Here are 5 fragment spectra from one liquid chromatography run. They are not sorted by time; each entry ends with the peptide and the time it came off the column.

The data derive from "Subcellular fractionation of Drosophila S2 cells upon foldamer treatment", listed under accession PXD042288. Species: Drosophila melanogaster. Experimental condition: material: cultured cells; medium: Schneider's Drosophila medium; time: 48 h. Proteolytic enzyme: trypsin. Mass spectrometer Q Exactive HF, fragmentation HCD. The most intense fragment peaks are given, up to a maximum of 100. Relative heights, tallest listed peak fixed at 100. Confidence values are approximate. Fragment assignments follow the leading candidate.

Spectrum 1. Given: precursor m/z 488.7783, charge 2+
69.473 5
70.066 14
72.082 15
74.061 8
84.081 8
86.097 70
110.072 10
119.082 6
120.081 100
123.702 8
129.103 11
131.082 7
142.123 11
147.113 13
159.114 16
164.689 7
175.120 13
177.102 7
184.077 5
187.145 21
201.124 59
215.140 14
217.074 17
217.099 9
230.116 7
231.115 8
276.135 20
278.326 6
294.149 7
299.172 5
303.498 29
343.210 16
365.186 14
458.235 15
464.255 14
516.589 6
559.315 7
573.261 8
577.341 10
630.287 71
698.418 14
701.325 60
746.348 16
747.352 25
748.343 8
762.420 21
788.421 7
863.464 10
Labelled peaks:
y1 +K 147.113
y2 +M(+15.99) 294.149
y3 +A 365.186
y4 +V 464.255
y5 +I 577.341
y7 +GQ 762.420
y8 +T 863.464
b2 +LT 215.140
y1-H2O 129.103
y7-CH4SO 698.418
a2 187.145
int(GQI) 299.172
imm V 72.082
imm T 74.061
imm K-NH3 84.081
imm L/I 86.097
Match: LTGQIVAM(+15.99)K - confident, 99%
Eluted at 29.5 min

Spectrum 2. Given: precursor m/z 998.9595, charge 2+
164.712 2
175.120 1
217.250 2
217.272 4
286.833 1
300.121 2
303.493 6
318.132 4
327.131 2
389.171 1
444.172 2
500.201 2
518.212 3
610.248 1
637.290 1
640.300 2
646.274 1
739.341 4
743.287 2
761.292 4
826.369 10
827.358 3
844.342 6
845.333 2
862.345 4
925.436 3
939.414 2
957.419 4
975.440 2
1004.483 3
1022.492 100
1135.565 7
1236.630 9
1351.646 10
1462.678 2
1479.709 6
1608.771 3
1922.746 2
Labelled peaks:
y1 +R 175.120
y7 739.341
y8 +S 826.369
y9 +V 925.436
y10 +P 1022.492
y11 +I 1135.565
y12 +T 1236.630
y13 +D 1351.646
y14 +Q 1479.709
y15 +E 1608.771
b3 +TTD 318.132
b4 +A 389.171
b5 +E 518.212
b6 +Q 646.274
b7 +D 761.292
b8 +T 862.345
b9 +I 975.440
y10-H2O 1004.483
y14-NH3 1462.678
y18-H2O++ 939.414
b3-H2O 300.121
b5-H2O 500.201
b7-H2O 743.287
b8-H2O 844.342
b8-NH3 845.333
b9-H2O 957.419
int(DAEQ) 444.172
Match: TTDAEQDTIPVSGSTGFDR - confident, 99%
Eluted at 43.7 min

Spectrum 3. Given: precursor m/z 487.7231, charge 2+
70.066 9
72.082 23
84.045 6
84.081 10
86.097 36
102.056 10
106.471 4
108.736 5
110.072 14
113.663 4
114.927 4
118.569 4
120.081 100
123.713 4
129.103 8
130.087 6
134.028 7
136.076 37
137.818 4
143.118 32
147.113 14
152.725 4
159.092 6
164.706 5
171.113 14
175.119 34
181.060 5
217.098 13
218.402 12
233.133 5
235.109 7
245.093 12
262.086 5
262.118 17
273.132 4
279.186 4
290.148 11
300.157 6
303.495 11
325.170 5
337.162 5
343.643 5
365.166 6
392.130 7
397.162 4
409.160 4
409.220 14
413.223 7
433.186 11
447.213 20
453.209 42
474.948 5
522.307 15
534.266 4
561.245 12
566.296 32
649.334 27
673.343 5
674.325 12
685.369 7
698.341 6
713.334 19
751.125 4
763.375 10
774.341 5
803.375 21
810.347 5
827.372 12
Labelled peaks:
y1 +R 175.119
y2 +D 290.148
y3 +Y 453.209
y4 +L 566.296
y5 +M(+15.99) 713.334
y6 +N 827.372
b2 +FN 262.118
b3 +M(+15.99) 409.160
y5-CH4SO 649.334
y6-CH4SO 763.375
y6-NH3 810.347
b2-NH3 245.093
b3-NH3 392.130
int(NM(+15.99)) 262.086
imm L/I 86.097
imm F 120.081
imm Y 136.076
Match: FNM(+15.99)LYDR - confident, 99%
Eluted at 33.0 min

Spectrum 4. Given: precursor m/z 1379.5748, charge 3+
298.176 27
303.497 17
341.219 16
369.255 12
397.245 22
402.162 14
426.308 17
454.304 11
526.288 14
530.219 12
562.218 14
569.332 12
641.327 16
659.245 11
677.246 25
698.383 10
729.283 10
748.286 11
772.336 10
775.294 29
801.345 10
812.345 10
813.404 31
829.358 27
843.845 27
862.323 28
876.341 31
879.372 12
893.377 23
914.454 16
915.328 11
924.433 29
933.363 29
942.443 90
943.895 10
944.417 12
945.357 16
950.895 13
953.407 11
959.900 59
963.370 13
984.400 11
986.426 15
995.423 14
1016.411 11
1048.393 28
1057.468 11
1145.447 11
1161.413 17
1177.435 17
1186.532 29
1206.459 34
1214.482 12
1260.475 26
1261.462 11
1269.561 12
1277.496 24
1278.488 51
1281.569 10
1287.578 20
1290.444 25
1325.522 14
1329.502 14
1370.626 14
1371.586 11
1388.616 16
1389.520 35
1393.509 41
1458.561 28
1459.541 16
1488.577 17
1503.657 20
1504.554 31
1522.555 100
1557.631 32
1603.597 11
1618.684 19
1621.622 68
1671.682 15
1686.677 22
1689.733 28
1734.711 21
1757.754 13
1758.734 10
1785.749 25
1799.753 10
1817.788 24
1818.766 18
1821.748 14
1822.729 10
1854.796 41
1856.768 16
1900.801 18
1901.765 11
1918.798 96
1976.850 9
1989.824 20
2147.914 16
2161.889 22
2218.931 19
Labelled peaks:
y6 775.294
y7 +S 862.323
y8 +A 933.363
y9 +D 1048.393
y10 +E 1177.435
y11 +T 1278.488
y12 +D 1393.509
y13 +E 1522.555
y14 +V 1621.622
y15 +L 1734.711
y16 +S 1821.748
y17 +P 1918.798
y17++ 959.900
y18 +A 1989.824
y18++ 995.423
y20 +GD 2161.889
b4 341.219
b5 +I 454.304
b6 +D 569.332
b7 +E 698.383
b8 +D 813.404
b9 +E 942.443
b11 +PM(+15.99) 1186.532
b12 +T 1287.578
b13 +T 1388.616
b14 +D 1503.657
b15 +D 1618.684
b16 +A 1689.733
b17 +Q 1817.788
b21 2147.914
b22 +A 2218.931
y9-CH4SO 984.400
y11-CH4SO 1214.482
y11-H2O 1260.475
y13-CH4SO 1458.561
y13-H2O 1504.554
y14-CH4SO 1557.631
y14-H2O 1603.597
y17-CH4SO 1854.796
y17-H2O 1900.801
y17-H2O++ 950.895
y18-H2O++ 986.426
b9-H2O 924.433
b12-H2O 1269.561
b13-H2O 1370.626
b17-H2O 1799.753
a5 426.308
a9 914.454
int(PSL) 298.176
int(PSLV) 397.245
int(DAQS) 402.162
int(PSLVE) 526.288
int(PM(+15.99)TTD) 562.218
int(PM(+15.99)TTDD) 677.246
Match: LGLGIDEDEPM(+15.99)TTDDAQSAGDAPSLVEDTEDASHM(+15.99)EEVD - confident, 99%
Eluted at 58.2 min

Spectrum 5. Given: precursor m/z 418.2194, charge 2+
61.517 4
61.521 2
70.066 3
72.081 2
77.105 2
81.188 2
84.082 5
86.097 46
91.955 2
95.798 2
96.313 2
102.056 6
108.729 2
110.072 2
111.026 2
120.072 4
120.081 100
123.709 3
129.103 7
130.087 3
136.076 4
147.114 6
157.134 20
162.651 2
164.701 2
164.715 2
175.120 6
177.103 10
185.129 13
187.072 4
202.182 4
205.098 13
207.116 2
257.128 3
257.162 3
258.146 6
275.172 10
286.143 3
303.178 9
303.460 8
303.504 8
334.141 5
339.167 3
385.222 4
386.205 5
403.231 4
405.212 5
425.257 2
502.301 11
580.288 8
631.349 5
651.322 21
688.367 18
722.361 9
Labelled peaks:
y1 +K 147.114
y2 +Q 275.172
y3 +Q 403.231
y4 +V 502.301
y5 +E 631.349
y6 +G 688.367
b2 +FG 205.098
b3 +E 334.141
y1-H2O 129.103
y1-NH3 130.087
y2-H2O 257.162
y2-NH3 258.146
y3-H2O 385.222
y3-NH3 386.205
a2 177.103
int(GE) 187.072
int(QQ) 257.128
int(GEV) 286.143
imm V 72.081
imm K-NH3 84.082
imm E 102.056
imm F 120.081
Match: FGEVQQK - confident, 99%
Eluted at 24.2 min